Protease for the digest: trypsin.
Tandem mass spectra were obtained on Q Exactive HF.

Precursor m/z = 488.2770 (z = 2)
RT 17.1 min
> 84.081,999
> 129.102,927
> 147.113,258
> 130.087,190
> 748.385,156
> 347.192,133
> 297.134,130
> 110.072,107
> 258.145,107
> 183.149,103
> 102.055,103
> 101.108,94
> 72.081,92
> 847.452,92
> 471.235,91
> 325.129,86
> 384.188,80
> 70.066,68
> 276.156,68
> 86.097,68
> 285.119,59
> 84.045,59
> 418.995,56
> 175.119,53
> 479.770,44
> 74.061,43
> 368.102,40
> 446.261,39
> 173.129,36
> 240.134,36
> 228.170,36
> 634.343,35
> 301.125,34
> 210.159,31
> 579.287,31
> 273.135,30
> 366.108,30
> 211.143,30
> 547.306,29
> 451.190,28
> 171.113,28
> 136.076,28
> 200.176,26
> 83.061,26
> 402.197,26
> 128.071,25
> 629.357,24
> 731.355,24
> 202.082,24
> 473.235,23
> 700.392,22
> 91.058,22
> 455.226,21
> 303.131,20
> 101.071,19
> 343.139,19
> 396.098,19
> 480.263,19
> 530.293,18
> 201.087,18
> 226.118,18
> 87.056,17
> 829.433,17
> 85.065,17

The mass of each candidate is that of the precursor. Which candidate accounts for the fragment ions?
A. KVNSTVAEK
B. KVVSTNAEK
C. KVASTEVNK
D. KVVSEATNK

A, peptide KVNSTVAEK. Matched b and y ions: 12 for A, 9 for B, 5 for C and 5 for D.

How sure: confident
Labelled peaks:
immonium V	72.081
immonium T	74.061
immonium E-H2O	84.045
immonium K-NH3	84.081
immonium N	87.056
a1+	101.108
immonium E	102.055
y1-H2O+	129.102
y1-NH3+	130.087
y1+	147.113
a2+	200.176
b2-H2O+	210.159
b2-NH3+	211.143
b2+	228.170
y2-H2O+	258.145
y2+	276.156
NST-H2O internal	285.119
NST internal	303.131
y3+	347.192
VNST internal	402.197
y4+	446.261
b5+	530.293
y5+	547.306
b6+	629.357
y6+	634.343
b7+	700.392
y7-NH3+	731.355
y7+	748.385
y8+	847.452